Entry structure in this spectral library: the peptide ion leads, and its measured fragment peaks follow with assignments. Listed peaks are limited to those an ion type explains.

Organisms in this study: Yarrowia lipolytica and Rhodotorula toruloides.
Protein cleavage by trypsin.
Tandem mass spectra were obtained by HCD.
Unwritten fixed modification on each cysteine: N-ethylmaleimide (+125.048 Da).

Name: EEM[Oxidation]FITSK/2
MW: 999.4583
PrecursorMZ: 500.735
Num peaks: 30
120.080 3 F immonium
129.101 11 y(1)-H2O
130.085 6 y(1)-NH3
147.112 18 y(1)
216.133 5 y(2)-H2O
231.096 10 a(2)
234.144 34 y(2)
241.081 8 b(2)-H2O
259.091 5 b(2)
277.084 3 internal EM[Oxidation]
317.180 4 y(3)-H2O
335.191 95 y(3)
339.693 17 y(6)-CH4SO++
362.209 2 internal FIT
363.181 2 y(6)-NH3++
371.692 15 y(6)++
388.116 100 b(3)-H2O
406.130 3 b(3)
408.194 3 internal M[Oxidation]FI
430.264 4 y(4)-H2O
448.275 38 y(4)
468.736 3 parent-CH4SO++
491.734 3 parent-H2O++
535.184 22 b(4)-H2O
595.343 45 y(5)
648.266 3 b(5)-H2O
678.380 10 y(6)-CH4SO
742.378 25 y(6)
749.315 4 b(6)-H2O
871.418 4 y(7)
Chance of being right: 99%

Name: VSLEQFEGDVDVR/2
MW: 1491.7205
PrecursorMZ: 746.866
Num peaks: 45
120.080 8 F immonium
159.112 6 a(2)
173.128 7 internal SL-CO
175.118 14 y(1)
187.107 11 b(2)
201.122 7 internal SL
215.138 7 internal LE-CO
240.097 5 internal EQ-H2O
243.133 13 internal LE
258.108 7 internal EQ
274.186 48 y(2)
282.180 30 b(3)-H2O
300.191 4 b(3)
330.165 8 internal SLE
371.192 9 internal LEQ
387.163 5 internal EQF-H2O
389.213 16 y(3)
401.238 5 a(4)
405.175 5 internal EQF
411.222 4 b(4)-H2O
429.233 14 b(4)
458.225 7 internal SLEQ
488.286 12 y(4)
523.746 8 y(9)-H2O++
532.755 6 y(9)++
539.282 4 b(5)-H2O
557.292 10 b(5)
588.760 5 y(10)-NH3++
603.308 7 y(5)
645.307 5 y(11)-NH3++
653.816 9 y(11)++
660.330 52 y(6)
704.357 6 b(6)
737.866 4 parent-H2O++
771.361 6 y(7)-H2O
789.372 65 y(7)
833.403 6 b(7)
936.440 100 y(8)
1046.488 9 y(9)-H2O
1047.473 16 y(9)-NH3
1064.497 63 y(9)
1175.530 6 y(10)-H2O
1193.540 43 y(10)
1306.624 10 y(11)
1393.660 8 y(12)
Chance of being right: 99%